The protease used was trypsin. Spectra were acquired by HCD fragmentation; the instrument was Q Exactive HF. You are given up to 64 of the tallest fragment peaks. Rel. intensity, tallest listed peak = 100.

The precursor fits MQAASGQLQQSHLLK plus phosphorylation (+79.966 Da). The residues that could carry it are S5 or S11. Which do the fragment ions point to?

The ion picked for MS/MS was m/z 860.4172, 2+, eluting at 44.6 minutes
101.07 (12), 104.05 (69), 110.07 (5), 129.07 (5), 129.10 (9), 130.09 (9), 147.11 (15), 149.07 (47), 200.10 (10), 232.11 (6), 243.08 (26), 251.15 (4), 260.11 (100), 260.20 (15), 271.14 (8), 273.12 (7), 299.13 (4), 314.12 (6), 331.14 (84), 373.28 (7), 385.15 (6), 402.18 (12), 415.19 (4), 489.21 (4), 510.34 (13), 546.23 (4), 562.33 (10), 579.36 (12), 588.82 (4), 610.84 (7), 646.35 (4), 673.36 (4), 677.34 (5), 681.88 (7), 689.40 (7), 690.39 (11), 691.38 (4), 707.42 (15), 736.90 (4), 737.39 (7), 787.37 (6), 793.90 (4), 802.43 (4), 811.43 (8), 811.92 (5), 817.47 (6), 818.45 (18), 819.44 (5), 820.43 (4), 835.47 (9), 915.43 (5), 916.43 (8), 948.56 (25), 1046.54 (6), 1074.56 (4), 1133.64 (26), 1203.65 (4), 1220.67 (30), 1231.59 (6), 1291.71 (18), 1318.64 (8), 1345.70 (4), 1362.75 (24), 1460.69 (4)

The peptide is MQAASGQLQQS[Phospho]HLLK; the site is S11. What is seen for y5 at 677.34, b9 at 915.43 and y8 at 1046.54 fits S11 and does not fit S5.

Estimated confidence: 0.99
Interpreted peaks: 147.11 = y1, 260.20 = y2, 373.28 = y3, 510.34 = y4, 677.34 = y5, 1046.54 = y8, 1318.64 = y11, 260.11 = b2, 331.14 = b3, 402.18 = b4, 489.21 = b5, 546.23 = b6, 787.37 = b8, 915.43 = b9, 129.10 = y1-H2O, 130.09 = y1-NH3, 579.36 = y5-H3PO4, 707.42 = y6-H3PO4, 835.47 = y7-H3PO4, 916.43 = y7-NH3, 948.56 = y8-H3PO4, 1133.64 = y10-H3PO4, 1220.67 = y11-H3PO4, 610.84 = y11-H3PO4^2, 1291.71 = y12-H3PO4, 646.35 = y12-H3PO4^2, 1362.75 = y13-H3PO4, 681.88 = y13-H3PO4^2, 243.08 = b2-NH3, 314.12 = b3-NH3, 385.15 = b4-NH3, 232.11 = a2, 811.43 = p-H3PO4^2, 200.10 = internal QA, 251.15 = internal HL, 271.14 = internal QAA, 273.12 = internal SGQ, 101.07 = imm. Q, 104.05 = imm. M, 110.07 = imm. H